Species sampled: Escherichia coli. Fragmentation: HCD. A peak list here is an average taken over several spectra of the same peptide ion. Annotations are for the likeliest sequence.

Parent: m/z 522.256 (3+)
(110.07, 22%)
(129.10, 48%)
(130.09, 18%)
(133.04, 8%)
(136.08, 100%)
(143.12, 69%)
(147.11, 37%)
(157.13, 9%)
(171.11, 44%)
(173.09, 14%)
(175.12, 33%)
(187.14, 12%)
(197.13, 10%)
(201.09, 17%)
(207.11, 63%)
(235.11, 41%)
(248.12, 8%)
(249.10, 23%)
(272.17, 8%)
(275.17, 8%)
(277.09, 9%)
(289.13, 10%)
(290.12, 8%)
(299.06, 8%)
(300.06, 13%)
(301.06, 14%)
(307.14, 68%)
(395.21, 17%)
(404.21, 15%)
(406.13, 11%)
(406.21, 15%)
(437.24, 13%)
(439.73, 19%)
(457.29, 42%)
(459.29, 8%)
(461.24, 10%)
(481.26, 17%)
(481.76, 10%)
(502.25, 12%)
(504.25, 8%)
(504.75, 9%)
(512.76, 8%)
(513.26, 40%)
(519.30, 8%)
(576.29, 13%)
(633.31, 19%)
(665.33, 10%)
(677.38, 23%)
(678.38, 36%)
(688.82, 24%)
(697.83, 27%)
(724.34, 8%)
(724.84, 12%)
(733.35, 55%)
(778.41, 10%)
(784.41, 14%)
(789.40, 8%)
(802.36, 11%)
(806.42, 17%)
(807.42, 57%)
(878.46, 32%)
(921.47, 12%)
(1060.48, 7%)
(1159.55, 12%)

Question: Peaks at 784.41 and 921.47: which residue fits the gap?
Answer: The step is 137.06; histidine (H) has residue mass 137.06 and matches it.

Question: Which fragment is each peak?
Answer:
| m/z | ion |
|---|---|
| 147.11 | y(1) +K |
| 307.14 | y(2) +C(+57.02) |
| 406.21 | y(3) +V |
| 519.30 | y(4) +L |
| 784.41 | y(6) +HQ |
| 921.47 | y(7) +H |
| 461.24 | y(7)^2 |
| 576.29 | y(9)^2 +TE |
| 633.31 | y(10)^2 +N |
| 697.83 | y(11)^2 +E |
| 733.35 | y(12)^2 +A |
| 171.11 | b(2) +VA |
| 1159.55 | b(10) |
| 129.10 | y(1)-H2O |
| 130.09 | y(1)-NH3 |
| 289.13 | y(2)-H2O |
| 290.12 | y(2)-NH3 |
| 688.82 | y(11)-H2O^2 |
| 724.34 | y(12)-H2O^2 |
| 724.84 | y(12)-NH3^2 |
| 143.12 | a(2) |
| 110.07 | imm. H |
| 133.04 | imm. C(cam) |

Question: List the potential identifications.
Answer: VAENTEHHQLVC(+57.02)K
ID confidence: 0.99

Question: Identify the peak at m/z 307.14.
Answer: The peak at m/z 307.14 is assigned to y(2), which represents the last 2 residues (CK), charge 1+.

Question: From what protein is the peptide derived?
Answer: Magnesium-transporting ATPase, P-type 1 (mgtA, P0ABB8), residues 456 to 468.

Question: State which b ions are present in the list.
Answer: b2 and b10.

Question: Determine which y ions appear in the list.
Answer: y1, y2, y3, y4, y6, y7, y9, y10, y11 and y12.